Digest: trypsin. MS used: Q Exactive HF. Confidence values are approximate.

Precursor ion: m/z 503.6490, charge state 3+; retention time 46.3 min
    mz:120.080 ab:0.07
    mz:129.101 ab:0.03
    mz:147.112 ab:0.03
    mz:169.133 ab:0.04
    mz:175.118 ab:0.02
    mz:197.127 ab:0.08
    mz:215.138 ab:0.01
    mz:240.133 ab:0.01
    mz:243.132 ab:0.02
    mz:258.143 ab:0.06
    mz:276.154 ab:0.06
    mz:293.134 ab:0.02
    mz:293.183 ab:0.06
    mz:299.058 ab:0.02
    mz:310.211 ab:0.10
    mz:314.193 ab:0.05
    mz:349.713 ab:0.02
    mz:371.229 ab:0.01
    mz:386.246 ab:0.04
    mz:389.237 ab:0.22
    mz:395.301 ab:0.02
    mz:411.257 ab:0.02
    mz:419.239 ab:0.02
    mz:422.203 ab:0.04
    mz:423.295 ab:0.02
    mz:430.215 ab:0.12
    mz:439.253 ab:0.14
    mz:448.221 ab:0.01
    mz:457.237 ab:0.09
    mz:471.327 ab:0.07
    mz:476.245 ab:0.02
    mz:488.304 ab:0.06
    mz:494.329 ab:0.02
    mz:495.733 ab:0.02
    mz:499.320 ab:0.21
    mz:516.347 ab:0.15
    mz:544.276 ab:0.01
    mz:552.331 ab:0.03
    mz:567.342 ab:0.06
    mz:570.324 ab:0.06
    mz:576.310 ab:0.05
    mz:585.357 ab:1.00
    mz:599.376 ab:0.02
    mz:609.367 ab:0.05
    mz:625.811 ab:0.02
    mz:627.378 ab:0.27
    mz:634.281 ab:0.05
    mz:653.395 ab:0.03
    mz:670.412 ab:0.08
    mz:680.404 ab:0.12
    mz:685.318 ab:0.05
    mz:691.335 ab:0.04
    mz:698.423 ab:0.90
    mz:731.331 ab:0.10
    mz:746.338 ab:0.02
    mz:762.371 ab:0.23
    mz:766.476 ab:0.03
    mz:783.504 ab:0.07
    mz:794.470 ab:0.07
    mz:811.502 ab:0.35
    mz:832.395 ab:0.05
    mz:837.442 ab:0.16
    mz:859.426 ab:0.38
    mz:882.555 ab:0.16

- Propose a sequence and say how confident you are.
  KISGLQALLPVLEK - near certain

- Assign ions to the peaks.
  y1-H2O: 129.10
y1: 147.11
int(PV-CO): 169.13
int(PV): 197.13
int(LE-CO): 215.14
int(LE): 243.13
y2-H2O: 258.14
y2: 276.15
y5^2: 293.18
int(LPV): 310.21
b6^2: 314.19
b7^2: 349.71
y3-H2O: 371.23
y3: 389.24
int(LLPV): 423.30
int(PVLE): 439.25
a5: 471.33
y4: 488.30
b5: 499.32
y5-H2O: 567.34
y5: 585.36
b6-H2O: 609.37
b6: 627.38
b7-H2O: 680.40
a8: 783.50
b8-NH3: 794.47
b8: 811.50
y8: 882.56